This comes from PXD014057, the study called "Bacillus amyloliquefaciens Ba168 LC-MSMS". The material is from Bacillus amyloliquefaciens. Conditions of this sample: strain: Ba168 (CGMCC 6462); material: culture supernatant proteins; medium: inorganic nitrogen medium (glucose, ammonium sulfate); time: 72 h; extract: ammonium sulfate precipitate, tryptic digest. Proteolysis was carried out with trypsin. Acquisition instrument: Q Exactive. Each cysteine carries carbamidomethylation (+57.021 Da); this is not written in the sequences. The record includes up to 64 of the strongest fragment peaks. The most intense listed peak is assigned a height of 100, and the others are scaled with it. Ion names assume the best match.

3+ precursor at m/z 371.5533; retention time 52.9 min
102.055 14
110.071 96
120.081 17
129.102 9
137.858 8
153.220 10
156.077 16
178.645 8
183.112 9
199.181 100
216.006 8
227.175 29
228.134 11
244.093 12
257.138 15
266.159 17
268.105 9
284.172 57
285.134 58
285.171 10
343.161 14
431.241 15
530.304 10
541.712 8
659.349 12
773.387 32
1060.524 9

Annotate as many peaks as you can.
199.181 a2
110.071 immonium H
285.134 FH internal
284.172 y2
773.387 y6
227.175 b2
266.159 y2-H2O
120.081 immonium F
431.241 y3
257.138 FH-CO internal
102.055 immonium E
343.161 NEV internal
244.093 NE internal
659.349 y5
228.134 LN internal
530.304 y4
129.102 y1-H2O

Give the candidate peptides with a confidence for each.
- ILLNEVFHK | secure, 99%

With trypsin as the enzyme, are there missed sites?
Zero.